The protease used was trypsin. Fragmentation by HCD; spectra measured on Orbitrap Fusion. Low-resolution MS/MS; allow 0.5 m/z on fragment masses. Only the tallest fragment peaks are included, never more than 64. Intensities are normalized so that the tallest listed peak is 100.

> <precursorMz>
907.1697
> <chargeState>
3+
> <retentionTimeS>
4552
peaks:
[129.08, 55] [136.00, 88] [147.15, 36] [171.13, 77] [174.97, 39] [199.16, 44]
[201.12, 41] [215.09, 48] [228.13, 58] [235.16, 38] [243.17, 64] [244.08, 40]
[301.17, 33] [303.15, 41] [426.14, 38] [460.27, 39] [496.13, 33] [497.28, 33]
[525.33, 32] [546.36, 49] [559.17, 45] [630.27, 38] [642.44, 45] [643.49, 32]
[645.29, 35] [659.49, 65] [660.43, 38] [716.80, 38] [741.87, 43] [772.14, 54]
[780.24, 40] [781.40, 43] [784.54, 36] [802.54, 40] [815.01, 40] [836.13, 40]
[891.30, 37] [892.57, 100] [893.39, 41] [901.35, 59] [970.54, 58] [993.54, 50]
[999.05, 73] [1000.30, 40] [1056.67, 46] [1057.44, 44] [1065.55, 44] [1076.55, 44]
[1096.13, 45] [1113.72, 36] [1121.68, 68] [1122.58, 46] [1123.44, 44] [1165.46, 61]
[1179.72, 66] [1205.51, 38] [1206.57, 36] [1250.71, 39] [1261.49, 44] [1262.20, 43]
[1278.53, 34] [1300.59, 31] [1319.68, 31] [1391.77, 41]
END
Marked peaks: {"174.97": "y1 +R", "303.15": "y2 +K", "546.36": "y4 +KD", "659.49": "y5 +I", "496.13": "y13^3+", "772.14": "y14^2+ +G", "836.13": "y15^2+ +Q", "892.57": "y16^2+ +I", "999.05": "y18^2+ +NV", "1179.72": "y21^2+ +DFV", "1261.49": "y22^2+ +Y", "199.16": "b2 +VV", "171.13": "a2", "901.35": "parent-H2O^3+", "136.00": "Y immonium"}
Possible peptides: {"VVYDFVNVIQGDATLNQALIKDKR": "90%"}
Chemical formula: C122H199N33O37; Monoisotopic mass: 2718.4705 Da; Precursor mass error: +6.2 ppm; Explained intensity: 30%; Bond coverage: 11 of 23; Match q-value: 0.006; Residues the ladder does not order: D4-V6, N7-V8, D12-L19, K21-D22